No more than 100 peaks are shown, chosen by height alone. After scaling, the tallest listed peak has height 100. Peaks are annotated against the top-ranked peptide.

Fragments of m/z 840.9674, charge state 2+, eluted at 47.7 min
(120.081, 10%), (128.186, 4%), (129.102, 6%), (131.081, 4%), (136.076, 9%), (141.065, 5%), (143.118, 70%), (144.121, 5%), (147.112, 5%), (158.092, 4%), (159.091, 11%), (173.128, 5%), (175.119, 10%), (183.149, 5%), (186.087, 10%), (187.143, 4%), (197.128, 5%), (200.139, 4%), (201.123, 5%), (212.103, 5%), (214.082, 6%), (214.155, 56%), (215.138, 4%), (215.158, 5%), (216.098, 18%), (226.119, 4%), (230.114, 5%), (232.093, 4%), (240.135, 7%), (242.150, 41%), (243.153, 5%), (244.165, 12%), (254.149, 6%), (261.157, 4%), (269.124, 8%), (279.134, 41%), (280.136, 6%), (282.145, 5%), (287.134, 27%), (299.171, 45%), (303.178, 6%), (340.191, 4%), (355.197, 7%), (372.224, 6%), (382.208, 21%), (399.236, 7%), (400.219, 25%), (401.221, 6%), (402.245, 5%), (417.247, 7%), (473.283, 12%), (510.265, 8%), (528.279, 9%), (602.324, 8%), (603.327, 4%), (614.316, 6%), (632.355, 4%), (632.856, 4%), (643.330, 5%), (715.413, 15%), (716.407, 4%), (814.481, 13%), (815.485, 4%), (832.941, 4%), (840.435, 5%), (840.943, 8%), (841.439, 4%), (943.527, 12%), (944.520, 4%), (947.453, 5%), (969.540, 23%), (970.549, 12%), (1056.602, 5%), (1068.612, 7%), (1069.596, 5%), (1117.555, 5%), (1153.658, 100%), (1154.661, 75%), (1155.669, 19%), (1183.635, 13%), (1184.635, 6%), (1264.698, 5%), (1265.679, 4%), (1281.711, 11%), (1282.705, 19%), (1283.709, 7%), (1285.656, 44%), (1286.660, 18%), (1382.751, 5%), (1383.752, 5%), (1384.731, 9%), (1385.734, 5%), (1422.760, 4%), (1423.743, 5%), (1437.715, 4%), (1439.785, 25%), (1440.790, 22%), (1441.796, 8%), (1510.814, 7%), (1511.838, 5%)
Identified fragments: y1+ (175.119), y2+ (303.178), y3+ (402.245), y4+ (473.283), y5+ (602.324), y6+ (715.413), y7+ (814.481), y8+ (943.527), y9+ (1056.602), y10+ (1153.658), y11+ (1281.711), y12+ (1382.751), y13+ (1439.785), y14+ (1510.814), b2+ (242.150), b3+ (299.171), b4+ (400.219), b5+ (528.279), y1-NH3+ (158.092), y7-NH3++ (399.236), y11-NH3+ (1264.698), y11-H2O++ (632.355), y13-NH3+ (1422.760), b4-H2O+ (382.208), b5-H2O+ (510.265), a1+ (143.118), a2+ (214.155), a4+ (372.224), int. TQ-H2O (212.103), int. QP (226.119), int. TQ (230.114), int. GTQ-H2O (269.124), int. GTQ (287.134), a1+ iso1 (144.121), a2+ iso1 (215.158), b2+ iso1 (243.153), b4+ iso1 (401.221), y5+ iso1 (603.327), y11-H2O++ iso1 (632.856), y7+ iso1 (815.485), y10+ iso1 (1154.661), y10+ iso2 (1155.669), y12+ iso1 (1383.752), y13+ iso1 (1440.790), y13+ iso2 (1441.796)
Leading candidate: (+57.02)-LAGTQPLEVLEAVQR 85%; else none of these 15%
Modified residues: carbamidomethylation on the N-terminus
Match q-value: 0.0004
Measured neutral mass: 1679.920 Da
Stretches of unproven order: none

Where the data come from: Sample details: material: lung. The protease here was trypsin. Fragmentation type: HCD.